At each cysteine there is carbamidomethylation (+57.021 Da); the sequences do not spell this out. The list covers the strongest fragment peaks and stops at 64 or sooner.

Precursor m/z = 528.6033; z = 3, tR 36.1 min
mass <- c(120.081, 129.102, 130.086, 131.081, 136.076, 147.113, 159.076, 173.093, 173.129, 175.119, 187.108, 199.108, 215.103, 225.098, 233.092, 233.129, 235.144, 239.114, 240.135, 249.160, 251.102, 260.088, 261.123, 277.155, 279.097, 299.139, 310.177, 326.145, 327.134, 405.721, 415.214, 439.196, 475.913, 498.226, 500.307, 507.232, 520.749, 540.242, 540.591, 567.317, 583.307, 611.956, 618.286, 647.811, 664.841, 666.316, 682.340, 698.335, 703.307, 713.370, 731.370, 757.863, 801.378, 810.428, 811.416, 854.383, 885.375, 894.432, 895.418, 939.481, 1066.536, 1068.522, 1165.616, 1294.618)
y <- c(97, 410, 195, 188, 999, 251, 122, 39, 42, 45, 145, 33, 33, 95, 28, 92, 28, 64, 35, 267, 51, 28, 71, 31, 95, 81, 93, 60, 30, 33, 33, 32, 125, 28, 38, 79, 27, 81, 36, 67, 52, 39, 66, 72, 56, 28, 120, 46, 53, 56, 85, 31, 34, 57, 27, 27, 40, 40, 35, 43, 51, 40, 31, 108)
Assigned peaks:
y(1) +K 147.113
y(8) 1066.536
y(9) +V 1165.616
y(9)²⁺ 583.307
y(10)²⁺ +Y 664.841
y(11)²⁺ +P 713.370
y(11)³⁺ 475.913
b(2) +AS 159.076
y(1)-H2O 129.102
y(1)-NH3 130.086
a(2) 131.081
imm. Y 136.076
Top hit: ASPYVEEYKEQLK
Est. probability: 85%
Chemical formula: C72H110N16O24; Calculated monoisotopic mass: 1582.7879 Da; Bond coverage: 5 of 12; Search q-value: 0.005; Cleavage: one end was not made by the enzyme; Order not shown by the fragments: A1-S2, E6-L12

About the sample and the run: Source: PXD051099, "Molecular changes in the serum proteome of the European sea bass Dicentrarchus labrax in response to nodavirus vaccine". Taxonomy: Dicentrarchus labrax. The sample: material: blood serum. Cleavage enzyme: trypsin. Spectrometer: Orbitrap Exploris 480.